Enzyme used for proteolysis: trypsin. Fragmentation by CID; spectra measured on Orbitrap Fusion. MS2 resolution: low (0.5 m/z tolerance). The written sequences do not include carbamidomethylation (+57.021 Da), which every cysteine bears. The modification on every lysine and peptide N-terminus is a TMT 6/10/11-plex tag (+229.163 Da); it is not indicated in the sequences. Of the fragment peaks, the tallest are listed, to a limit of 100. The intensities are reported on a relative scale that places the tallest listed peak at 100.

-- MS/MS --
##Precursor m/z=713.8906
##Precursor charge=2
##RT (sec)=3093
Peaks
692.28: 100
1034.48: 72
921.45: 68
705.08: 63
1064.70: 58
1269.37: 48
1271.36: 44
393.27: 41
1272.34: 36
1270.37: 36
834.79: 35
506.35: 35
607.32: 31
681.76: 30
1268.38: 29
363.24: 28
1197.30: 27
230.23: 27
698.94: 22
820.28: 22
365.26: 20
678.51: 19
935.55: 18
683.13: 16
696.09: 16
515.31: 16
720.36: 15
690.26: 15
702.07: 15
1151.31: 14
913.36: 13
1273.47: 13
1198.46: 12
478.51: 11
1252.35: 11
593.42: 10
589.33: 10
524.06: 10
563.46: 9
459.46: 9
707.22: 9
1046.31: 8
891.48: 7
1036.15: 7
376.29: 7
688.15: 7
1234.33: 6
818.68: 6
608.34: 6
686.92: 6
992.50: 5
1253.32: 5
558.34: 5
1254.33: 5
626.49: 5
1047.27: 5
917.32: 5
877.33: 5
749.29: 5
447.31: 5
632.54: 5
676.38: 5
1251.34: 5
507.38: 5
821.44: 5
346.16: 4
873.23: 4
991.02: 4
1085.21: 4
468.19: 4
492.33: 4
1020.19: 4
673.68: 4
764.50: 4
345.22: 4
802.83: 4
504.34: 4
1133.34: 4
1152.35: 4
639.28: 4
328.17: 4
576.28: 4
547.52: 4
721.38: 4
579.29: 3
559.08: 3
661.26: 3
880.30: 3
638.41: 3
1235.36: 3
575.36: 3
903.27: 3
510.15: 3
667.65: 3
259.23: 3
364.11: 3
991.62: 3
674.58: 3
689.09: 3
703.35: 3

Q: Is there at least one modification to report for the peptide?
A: No modification to report.

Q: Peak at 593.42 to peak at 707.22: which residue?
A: For a gap of 113.80, the match is asparagine (N), with residue mass 114.04.

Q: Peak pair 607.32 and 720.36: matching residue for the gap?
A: The difference is 113.04, which corresponds to leucine or isoleucine (L/I), residue mass 113.08.

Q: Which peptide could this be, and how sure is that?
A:
1. YLTLNTESTR (0.99)

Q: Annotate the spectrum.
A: 1034.48 = y9+; 921.45 = y8+; 705.08 = precursor-H2O++; 1064.70 = b7+; 393.27 = b1+; 506.35 = b2+; 607.32 = b3+; 363.24 = y3+; 365.26 = a1+; 935.55 = b6+; 720.36 = b4+; 690.26 = y6-NH3+; 593.42 = y5+; 589.33 = b3-H2O+; 707.22 = y6+; 608.34 = b3+ 13C; 507.38 = b2+ 13C; 346.16 = y3-NH3+; 492.33 = y4+; 576.28 = y5-NH3+; 721.38 = b4+ 13C; 579.29 = a3+; 575.36 = y5-H2O+; 259.23 = y2-NH3+; 364.11 = y3+ 13C

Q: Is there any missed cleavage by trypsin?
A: Missed cleavages: none.